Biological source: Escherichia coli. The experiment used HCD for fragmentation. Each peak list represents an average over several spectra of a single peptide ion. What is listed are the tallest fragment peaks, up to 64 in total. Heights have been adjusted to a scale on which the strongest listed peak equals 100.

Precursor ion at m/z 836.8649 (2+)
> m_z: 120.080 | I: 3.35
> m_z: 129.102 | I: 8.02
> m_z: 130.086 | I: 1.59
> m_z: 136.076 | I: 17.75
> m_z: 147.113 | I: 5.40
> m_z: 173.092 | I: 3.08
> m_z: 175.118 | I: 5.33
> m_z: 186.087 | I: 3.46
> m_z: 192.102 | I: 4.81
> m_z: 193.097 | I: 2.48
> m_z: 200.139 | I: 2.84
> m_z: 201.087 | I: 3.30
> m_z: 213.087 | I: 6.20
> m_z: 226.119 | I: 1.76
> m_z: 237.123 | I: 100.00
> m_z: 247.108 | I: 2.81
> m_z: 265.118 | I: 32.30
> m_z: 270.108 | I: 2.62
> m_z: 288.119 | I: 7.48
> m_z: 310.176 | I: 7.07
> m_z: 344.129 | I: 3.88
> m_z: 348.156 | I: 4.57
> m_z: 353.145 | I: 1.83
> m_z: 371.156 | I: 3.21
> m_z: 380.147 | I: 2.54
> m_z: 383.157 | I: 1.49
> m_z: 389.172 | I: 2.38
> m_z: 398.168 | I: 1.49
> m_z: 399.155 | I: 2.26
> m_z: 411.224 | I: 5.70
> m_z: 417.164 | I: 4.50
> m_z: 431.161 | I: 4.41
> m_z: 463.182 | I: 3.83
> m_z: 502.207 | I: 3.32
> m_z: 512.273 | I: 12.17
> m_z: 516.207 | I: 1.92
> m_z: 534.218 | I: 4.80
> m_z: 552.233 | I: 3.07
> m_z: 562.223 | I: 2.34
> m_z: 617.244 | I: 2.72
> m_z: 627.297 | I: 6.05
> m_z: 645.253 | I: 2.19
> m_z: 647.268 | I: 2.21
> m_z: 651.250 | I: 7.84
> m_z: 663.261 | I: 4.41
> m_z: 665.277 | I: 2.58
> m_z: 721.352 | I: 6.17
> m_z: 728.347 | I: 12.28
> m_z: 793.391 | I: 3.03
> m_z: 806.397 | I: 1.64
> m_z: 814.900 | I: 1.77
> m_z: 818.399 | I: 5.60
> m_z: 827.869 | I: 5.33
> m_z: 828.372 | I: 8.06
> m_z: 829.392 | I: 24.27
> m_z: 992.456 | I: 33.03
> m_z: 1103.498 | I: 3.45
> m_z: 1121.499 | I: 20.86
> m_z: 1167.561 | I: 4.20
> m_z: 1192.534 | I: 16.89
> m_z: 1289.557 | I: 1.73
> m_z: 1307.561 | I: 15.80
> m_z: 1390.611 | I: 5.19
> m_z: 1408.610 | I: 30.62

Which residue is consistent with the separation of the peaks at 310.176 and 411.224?
A residue mass of 101.048, that of threonine (T), matches the observed gap of 101.048.

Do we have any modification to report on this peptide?
No modifications to list.

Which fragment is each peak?
147.113: y1
310.176: y2
411.224: y3
512.273: y4
627.297: y5
728.347: y6
829.392: y7
992.456: y8
1121.499: y9
1192.534: y10
1307.561: y11
1408.610: y12
265.118: b2
552.233: b5
129.102: y1-H2O
130.086: y1-NH3
1103.498: y9-H2O
1289.557: y11-H2O
1390.611: y12-H2O
247.108: b2-H2O
348.156: b3-H2O
463.182: b4-H2O
534.218: b5-H2O
663.261: b6-H2O
237.123: a2
173.092: internal AE-CO
201.087: internal AE
270.108: internal TDA-H2O
288.119: internal TDA
380.147: internal YTD
417.164: internal TDAE
136.076: imm Y

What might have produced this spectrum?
{"TYTDAEYTTDTTYK": "secure"}

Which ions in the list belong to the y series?
y1, y2, y3, y4, y5, y6, y7, y8, y9, y10, y11 and y12.

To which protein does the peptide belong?
Ferrichrome outer membrane transporter/phage receptor (fhuA, P06971), residues 622 to 635.

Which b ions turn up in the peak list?
b2 and b5.